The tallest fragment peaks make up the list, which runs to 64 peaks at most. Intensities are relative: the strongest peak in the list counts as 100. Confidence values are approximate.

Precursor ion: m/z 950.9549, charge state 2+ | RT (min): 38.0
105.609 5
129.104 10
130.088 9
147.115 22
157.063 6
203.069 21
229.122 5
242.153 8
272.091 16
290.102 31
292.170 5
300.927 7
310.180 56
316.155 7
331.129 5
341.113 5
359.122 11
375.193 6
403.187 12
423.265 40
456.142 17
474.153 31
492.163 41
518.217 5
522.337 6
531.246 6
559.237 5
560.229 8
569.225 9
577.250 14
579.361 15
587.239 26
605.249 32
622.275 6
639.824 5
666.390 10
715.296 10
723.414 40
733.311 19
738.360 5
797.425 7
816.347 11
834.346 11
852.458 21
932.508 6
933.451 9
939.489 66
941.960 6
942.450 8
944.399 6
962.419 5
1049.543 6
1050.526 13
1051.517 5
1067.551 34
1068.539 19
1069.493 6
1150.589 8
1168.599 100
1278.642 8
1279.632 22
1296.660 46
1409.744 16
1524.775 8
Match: NDSSNLETTSEGSGVIYK
Est. probability: 0.99
Elemental formula: C78H125N21O34
Theoretical neutral mass: 1899.8698 Da
Mass error: +13.4 ppm
Intensity explained: 35%
Bond coverage: 9 of 17
Precursor neutral mass: 1899.895 Da
Termini: one end was not made by the enzyme
Assigned peaks: 939.489 y9, 310.180 y2, 423.265 y3, 723.414 y7, 290.102 int DSS, 147.115 y1, 852.458 y8, 272.091 int DSS-H2O, 579.361 y5, 129.104 y1-H2O, 666.390 y6, 130.088 y1-NH3, 942.450 p-NH3++, 522.337 y4, 962.419 b9, 331.129 int EGSG, 292.170 y2-H2O

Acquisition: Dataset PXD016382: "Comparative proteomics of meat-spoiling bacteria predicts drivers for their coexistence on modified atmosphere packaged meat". Experimental condition: material: bacterial cells; medium: meat simulation medium; time: exponential growth phase. Protease used: trypsin. MS/MS on Q Exactive HF-X, fragmentation by HCD.